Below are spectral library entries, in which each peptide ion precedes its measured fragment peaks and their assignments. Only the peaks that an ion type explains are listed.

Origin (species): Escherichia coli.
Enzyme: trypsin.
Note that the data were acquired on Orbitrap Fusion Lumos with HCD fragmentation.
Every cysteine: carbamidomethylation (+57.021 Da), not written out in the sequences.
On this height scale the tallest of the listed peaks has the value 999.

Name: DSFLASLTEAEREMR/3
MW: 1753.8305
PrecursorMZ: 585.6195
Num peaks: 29
157.13 45 int. LA-CO
175.07 50 a2+
175.12 51 y1+
185.13 80 int. LA
197.13 62 int. LT-H2O
201.12 12 int. SL
203.07 63 b2+
215.14 49 int. LT
233.17 36 int. FL-CO
261.16 29 int. FL
306.16 32 y2+
332.13 213 b3-H2O+
350.14 130 b3+
445.21 12 b4-H2O+
463.22 77 b4+
506.26 20 a5+
511.24 41 y8++
516.25 18 b5-H2O+
518.27 77 y13+++
534.26 27 b5+
567.79 64 y9++
579.62 60 prec-H2O+++
602.29 12 y10-H2O++
611.30 465 y10++
637.81 35 y11-H2O++
646.82 999 y11++
694.36 17 y12-H2O++
703.36 619 y12++
776.90 301 y13++
Reliability: 99%

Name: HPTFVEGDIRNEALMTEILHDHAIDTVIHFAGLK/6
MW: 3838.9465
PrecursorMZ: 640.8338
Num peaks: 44
231.10 39 int. TE
235.12 198 b2+
336.70 58 y6++
393.24 36 y7++
465.90 76 b12+++
483.24 172 b4+
489.57 60 b13+++
493.30 52 y9++
527.27 38 b14+++
535.33 83 y5+
558.63 72 y15+++
582.31 157 b5+
596.33 90 y16+++
607.35 36 y11++
634.02 182 y17+++
637.83 372 prec-H2O^6
638.00 919 prec-NH3^6
638.17 954 prec-NH3^6 isotope
672.39 84 y6+
677.04 274 y18+++
689.33 54 b12-H2O++
698.34 280 b12++
710.72 820 y19+++
711.35 67 b6+
724.85 146 b13-H2O++
725.35 157 b13-H2O++ isotope
733.86 852 b13++
754.40 451 y20+++
768.91 53 y14++
769.41 83 y14++ isotope
781.39 238 b14-H2O++
785.47 143 y7+
790.40 999 b14++
792.09 94 y21+++
792.43 200 y21+++ isotope
837.44 85 y15++
846.91 48 b15-H2O++
847.42 66 b15-H2O++ isotope
855.92 180 b15++
883.40 117 b8+
893.99 85 y16++
970.97 41 b17++
1065.57 43 y19++
1100.61 72 y10+
Reliability: 99%